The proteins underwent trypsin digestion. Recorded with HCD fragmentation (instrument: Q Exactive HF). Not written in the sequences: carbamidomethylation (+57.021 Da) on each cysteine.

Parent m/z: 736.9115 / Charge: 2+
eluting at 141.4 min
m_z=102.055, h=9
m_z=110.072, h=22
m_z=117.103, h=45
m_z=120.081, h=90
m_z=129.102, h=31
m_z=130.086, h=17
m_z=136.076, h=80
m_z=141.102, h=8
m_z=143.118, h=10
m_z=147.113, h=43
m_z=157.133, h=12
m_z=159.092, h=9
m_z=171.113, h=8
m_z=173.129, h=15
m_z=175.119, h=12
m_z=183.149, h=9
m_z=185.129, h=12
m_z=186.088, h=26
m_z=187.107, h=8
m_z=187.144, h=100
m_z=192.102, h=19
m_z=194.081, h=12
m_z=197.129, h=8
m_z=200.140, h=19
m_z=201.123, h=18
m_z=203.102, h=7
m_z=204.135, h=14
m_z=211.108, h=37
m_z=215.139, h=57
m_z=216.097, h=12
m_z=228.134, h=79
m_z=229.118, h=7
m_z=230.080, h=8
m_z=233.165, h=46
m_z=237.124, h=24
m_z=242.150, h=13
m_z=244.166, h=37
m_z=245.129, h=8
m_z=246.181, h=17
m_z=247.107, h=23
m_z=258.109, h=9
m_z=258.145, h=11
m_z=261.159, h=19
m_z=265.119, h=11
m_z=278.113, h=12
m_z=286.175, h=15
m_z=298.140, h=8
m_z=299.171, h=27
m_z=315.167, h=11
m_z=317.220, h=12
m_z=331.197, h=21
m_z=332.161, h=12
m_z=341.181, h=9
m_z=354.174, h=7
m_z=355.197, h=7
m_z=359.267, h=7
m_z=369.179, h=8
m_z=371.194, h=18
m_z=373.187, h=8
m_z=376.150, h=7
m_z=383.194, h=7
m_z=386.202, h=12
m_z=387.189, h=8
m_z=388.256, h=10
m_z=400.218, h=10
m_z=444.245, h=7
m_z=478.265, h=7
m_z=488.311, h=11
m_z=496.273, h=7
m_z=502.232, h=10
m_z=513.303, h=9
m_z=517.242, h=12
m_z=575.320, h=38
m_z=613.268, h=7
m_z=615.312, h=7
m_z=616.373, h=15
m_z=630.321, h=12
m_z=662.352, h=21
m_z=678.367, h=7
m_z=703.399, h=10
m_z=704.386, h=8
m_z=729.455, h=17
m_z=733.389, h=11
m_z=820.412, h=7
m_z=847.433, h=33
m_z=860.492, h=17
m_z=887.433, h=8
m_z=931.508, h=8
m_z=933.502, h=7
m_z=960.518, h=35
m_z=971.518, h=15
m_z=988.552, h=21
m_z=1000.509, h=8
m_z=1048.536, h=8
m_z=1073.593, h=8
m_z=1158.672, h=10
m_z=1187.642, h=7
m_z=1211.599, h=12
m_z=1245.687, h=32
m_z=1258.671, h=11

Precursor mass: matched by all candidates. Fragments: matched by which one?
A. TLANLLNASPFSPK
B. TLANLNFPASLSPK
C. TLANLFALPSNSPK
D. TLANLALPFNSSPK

It's A: TLANLLNASPFSPK. How many b and y ions match? 16 for A, 11 for B, 11 for C and 11 for D.

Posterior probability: 99%
Matched peaks: 147.11 is y1 | 244.17 is y2 | 331.20 is y3 | 478.27 is y4 | 575.32 is y5 | 662.35 is y6 | 733.39 is y7 | 847.43 is y8 | 960.52 is y9 | 1073.59 is y10 | 1187.64 is y11 | 1258.67 is y12 | 215.14 is b2 | 286.18 is b3 | 400.22 is b4 | 513.30 is b5 | 129.10 is y1-H2O | 130.09 is y1-NH3 | 197.13 is b2-H2O | 383.19 is b4-NH3 | 496.27 is b5-NH3 | 187.14 is a2 | 299.17 is internal LAN | 332.16 is internal SPF | 386.20 is internal LNAS | 120.08 is immonium F